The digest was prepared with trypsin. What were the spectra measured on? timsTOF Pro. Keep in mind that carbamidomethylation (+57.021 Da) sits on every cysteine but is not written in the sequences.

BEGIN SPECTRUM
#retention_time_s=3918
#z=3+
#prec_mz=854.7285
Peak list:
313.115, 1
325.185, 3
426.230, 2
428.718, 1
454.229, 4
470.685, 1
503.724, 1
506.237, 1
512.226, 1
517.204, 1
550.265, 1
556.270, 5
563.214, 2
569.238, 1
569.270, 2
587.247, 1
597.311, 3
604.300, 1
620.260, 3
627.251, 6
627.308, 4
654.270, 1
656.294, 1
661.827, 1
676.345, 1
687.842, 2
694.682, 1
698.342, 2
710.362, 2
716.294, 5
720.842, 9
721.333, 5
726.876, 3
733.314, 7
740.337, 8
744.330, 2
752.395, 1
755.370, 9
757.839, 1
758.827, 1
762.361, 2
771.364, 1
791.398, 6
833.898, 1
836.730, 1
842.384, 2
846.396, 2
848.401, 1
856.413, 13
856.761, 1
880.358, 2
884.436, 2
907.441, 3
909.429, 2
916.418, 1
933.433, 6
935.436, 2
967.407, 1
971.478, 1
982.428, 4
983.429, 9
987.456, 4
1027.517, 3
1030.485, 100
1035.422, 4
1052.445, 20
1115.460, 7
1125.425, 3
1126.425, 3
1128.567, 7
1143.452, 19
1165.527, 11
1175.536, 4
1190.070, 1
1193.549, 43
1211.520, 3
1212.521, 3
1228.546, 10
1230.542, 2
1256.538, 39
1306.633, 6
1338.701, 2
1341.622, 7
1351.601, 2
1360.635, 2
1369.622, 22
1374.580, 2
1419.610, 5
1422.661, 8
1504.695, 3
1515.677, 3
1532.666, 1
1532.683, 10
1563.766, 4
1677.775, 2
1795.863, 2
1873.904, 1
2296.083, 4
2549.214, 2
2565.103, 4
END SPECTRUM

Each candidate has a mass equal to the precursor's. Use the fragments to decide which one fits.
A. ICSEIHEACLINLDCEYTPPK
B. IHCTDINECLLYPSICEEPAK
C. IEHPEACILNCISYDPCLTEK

B = IHCTDINECLLYPSICEEPAK. How many b and y ions match? 2 for A, 15 for B and 0 for C.

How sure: 0.99
Peaks accounted for: 426.230 is y4-H2O, 512.226 is b4, 517.204 is internal INEC, 550.265 is internal CLLY, 587.247 is internal PSICE, 620.260 is b10-NH3(2+), 627.251 is b5, 710.362 is y12(2+), 716.294 is y6-NH3, 733.314 is y6, 740.337 is b6, 757.839 is b12-H2O(2+), 846.396 is y7, 933.433 is y8, 983.429 is b8, 1030.485 is y9, 1115.460 is a9, 1126.425 is b9-NH3, 1143.452 is b9, 1175.536 is y10-H2O, 1193.549 is y10, 1228.546 is a10, 1256.538 is b10, 1306.633 is y11, 1341.622 is a11, 1351.601 is b11-H2O, 1369.622 is b11, 1504.695 is a12, 1532.683 is b12